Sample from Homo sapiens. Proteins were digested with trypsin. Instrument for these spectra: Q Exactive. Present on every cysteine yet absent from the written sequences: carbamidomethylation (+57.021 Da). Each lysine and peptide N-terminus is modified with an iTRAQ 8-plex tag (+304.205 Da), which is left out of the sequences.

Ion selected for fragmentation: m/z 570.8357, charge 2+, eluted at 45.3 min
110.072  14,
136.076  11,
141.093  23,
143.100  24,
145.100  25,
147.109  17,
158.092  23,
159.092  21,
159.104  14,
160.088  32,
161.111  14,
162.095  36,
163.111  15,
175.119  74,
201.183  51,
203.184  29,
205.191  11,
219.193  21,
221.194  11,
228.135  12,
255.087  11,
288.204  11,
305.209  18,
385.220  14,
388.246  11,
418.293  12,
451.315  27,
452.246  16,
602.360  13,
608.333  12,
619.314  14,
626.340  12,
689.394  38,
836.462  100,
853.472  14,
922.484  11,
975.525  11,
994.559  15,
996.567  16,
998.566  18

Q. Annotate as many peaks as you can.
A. 158.092 is y1-NH3, 175.119 is y1, 288.204 is y2, 385.220 is y3-NH3, 602.360 is y5, 608.333 is b3-H2O, 626.340 is b3, 689.394 is y6, 853.472 is b5

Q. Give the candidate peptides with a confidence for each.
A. FSSLNLR - 98%

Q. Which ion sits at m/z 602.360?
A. m/z 602.360 corresponds to y5, i.e. the last 5 residues (SLNLR), charge 1+.